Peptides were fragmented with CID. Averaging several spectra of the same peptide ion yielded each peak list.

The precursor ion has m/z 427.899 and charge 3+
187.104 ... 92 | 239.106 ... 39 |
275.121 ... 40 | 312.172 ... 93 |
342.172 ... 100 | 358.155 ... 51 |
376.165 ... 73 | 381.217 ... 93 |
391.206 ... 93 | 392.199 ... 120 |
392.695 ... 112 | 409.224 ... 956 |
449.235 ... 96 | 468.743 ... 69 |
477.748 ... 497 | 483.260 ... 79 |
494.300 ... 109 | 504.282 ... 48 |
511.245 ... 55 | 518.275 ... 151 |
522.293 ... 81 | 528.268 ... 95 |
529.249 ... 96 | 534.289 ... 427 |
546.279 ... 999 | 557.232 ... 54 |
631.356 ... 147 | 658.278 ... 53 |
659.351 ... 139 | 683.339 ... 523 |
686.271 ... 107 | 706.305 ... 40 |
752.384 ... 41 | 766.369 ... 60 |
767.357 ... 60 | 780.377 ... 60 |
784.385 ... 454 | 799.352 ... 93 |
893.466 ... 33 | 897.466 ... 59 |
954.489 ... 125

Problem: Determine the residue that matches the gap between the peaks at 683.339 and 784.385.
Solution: The gap equals 101.046 and corresponds to threonine (T), which has a residue mass of 101.048.

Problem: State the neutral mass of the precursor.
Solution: Using (m/z − 1.00728) × 3, the mass is 1280.675 Da.

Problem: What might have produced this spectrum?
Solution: DVIGITHHPHR
Confidence: 99%

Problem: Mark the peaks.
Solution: 187.104 a2+, 239.106 internal TH, 275.121 internal HH, 312.172 y2+, 342.172 y5++, 358.155 internal THH-H2O, 376.165 internal THH, 392.199 y3-NH3+, 392.695 y6++, 409.224 y3+, 449.235 y7++, 468.743 y8-H2O++, 477.748 y8++, 528.268 y4-H2O+, 529.249 y4-NH3+, 534.289 y9++, 546.279 y4+, 683.339 y5+, 766.369 y6-H2O+, 767.357 y6-NH3+, 784.385 y6+, 897.466 y7+, 954.489 y8+

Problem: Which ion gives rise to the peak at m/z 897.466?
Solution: That's y7+ at m/z 897.466, in other words the last 7 residues (ITHHPHR), charge 1+.

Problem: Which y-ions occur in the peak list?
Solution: y2, y3, y4, y5, y6, y7, y8 and y9.

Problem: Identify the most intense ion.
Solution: The ion y4+ accounts for m/z 546.279: the last 4 residues (HPHR), charge 1+.